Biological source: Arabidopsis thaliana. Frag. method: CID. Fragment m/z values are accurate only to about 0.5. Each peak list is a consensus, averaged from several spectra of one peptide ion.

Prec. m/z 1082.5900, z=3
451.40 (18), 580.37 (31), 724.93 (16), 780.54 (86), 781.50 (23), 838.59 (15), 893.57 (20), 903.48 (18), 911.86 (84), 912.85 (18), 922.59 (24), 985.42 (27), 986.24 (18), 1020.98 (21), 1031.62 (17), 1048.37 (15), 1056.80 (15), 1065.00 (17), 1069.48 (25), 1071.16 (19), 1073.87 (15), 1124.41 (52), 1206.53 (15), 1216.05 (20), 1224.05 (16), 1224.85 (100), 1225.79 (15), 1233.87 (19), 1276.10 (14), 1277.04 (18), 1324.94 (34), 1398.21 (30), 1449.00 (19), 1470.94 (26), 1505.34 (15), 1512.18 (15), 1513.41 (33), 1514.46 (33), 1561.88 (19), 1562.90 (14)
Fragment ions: y1 at 451.40 | y2 at 580.37 | y4 at 780.54 | y5 at 893.57 | b5 at 922.59 | b10^2+ at 724.93 | b11 at 1561.88 | b12^2+ at 838.59 | b13^2+ at 911.86 | b14^2+ at 985.42 | b15^2+ at 1020.98 | b19^2+ at 1233.87 | b22^2+ at 1398.21 | b19-H2O^2+ at 1224.85 | b21-H2O^2+ at 1324.94 | b11 isotope at 1562.90
Best match: [iTRAQ8plex]-LEQ[Deamidated]VFSDPQVLNFFANPTITVEK[iTRAQ8plex]
Conf.: highly likely
Close rivals: none
Molecular formula: C136[13C]14H233N33[15N]2O44
Cleavages seen: 11 of 22
Taxon: Arabidopsis thaliana
Residues the ladder does not order: L1-F5, S6-V10, N16-T18, T20-V21